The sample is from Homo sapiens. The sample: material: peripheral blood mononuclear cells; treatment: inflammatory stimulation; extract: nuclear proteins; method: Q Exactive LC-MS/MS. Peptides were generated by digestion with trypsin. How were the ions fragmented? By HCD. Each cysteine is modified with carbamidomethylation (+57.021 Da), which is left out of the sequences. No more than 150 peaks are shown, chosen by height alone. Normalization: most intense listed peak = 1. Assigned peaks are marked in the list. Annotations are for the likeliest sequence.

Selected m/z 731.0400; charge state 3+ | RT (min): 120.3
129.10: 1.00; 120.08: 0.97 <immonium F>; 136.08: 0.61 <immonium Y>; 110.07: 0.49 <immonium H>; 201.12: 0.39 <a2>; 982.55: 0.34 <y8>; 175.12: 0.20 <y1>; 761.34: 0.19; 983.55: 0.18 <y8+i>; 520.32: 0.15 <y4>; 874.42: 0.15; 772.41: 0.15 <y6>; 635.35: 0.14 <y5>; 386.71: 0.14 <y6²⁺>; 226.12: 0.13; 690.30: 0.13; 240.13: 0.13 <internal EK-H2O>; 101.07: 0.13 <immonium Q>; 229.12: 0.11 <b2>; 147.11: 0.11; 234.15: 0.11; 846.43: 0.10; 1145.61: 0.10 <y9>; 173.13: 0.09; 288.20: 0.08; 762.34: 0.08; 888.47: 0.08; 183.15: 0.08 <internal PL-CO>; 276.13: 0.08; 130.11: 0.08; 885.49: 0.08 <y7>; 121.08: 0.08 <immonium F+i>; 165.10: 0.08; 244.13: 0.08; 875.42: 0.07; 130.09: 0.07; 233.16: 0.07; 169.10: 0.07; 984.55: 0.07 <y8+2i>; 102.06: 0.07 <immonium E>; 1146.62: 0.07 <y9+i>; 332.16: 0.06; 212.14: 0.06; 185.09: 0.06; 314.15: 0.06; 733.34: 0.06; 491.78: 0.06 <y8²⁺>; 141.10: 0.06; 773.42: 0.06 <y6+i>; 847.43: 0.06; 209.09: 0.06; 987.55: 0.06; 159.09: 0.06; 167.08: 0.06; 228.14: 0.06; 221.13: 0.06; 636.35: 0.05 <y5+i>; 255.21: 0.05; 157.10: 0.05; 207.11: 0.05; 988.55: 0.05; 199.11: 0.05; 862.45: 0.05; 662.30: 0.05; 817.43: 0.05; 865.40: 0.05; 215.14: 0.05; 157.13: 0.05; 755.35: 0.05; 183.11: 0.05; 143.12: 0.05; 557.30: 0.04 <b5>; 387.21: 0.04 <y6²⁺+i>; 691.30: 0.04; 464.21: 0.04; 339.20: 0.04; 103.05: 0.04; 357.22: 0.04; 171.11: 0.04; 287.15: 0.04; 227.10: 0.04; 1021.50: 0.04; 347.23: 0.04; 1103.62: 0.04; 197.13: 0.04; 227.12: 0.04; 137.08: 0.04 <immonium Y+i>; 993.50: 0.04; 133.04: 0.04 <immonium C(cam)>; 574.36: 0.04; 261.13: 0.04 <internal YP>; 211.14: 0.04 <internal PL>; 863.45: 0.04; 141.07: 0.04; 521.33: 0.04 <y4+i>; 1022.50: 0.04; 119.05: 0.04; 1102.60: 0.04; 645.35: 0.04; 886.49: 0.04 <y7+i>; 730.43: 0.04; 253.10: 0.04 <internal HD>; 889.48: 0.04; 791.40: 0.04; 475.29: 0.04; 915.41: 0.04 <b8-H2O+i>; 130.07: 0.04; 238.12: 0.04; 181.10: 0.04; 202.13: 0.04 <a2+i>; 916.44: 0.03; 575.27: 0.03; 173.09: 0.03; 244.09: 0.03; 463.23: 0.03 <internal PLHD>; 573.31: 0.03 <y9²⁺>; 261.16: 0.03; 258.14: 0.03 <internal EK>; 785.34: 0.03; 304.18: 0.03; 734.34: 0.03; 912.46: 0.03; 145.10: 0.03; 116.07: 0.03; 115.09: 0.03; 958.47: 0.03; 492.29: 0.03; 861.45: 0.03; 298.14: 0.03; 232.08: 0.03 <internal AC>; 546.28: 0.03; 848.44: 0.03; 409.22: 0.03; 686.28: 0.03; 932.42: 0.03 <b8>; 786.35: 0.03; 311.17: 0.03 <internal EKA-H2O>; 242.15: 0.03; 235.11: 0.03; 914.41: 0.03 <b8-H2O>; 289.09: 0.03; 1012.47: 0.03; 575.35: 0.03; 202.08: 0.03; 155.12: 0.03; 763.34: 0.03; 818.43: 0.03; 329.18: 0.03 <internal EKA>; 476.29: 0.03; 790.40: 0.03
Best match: DIEKACQSIYPLHDVFVR as its M+1 isotope
Certainty: 0.90
PTMs: only the fixed ones | Formula: C98H152N26O29S | Theoretical neutral mass: 2189.0939 Da | Matched intensity: 46% | Bond coverage: 10 of 17 | From protein: Small ribosomal subunit protein eS1 (RPS3A, P61247) | Position in protein: 196-213 | Residues the ladder does not order: D1-I2, E3-A5, C6-S8, V15-V17